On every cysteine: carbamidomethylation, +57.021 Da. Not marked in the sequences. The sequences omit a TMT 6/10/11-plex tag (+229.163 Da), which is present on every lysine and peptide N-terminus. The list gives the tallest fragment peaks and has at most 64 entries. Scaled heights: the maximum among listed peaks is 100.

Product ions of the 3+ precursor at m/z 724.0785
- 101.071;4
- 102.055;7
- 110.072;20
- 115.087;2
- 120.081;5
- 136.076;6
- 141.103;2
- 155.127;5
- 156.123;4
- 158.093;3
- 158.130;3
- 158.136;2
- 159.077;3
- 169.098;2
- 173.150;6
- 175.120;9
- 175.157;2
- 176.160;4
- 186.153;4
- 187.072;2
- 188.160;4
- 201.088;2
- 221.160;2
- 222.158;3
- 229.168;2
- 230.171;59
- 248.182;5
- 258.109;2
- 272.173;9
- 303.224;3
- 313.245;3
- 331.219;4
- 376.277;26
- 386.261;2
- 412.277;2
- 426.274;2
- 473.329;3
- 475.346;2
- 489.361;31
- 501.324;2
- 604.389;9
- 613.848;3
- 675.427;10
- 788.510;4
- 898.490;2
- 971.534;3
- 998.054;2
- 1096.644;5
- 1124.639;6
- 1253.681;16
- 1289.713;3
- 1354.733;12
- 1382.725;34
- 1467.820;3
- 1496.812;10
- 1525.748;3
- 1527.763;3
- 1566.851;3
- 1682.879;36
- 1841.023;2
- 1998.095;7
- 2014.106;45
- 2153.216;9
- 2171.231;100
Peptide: TYKGSEEELADIK
ID confidence: 99%
Alternative assignments: n/a
Mods: only the fixed ones | Theoretical neutral mass: 2169.2137 Da | Explained intensity: 40% | Backbone bonds with an ion: 9 of 12 | From protein: DnaJ homolog subfamily C member 9 (DNAJC9, Q8WXX5) | Residues: 119-131 | Order not fixed by the main ion series: Y2-K3, G4-E6
Fragment matches:
Imm-E	102.055
Imm-Y	136.076
cleaved tag	230.171
a1	303.224
b1	331.219
y1	376.277
b3^2+	426.274
y2	489.361
y3	604.389
y4	675.427
y5	788.510
a6	1096.644
b6	1124.639
b7	1253.681
a8	1354.733
b8	1382.725
b10	1566.851

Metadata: The sample originates from Homo sapiens. Recorded for this sample: strain: iPSC line with NKX2-1 GFP and SFTPC tdTomato reporters; material: iPSC-derived alveolar epithelial type 2 cells; genotype: doxycycline-inducible KRAS G12D in AAVS1; extract: whole proteome; tmt mix: doxycycline vs vehicle. The protease here was trypsin. The mass spectrometer was Q Exactive HF-X. Fragments with a clear isotope pattern were recalculated as singly charged ions.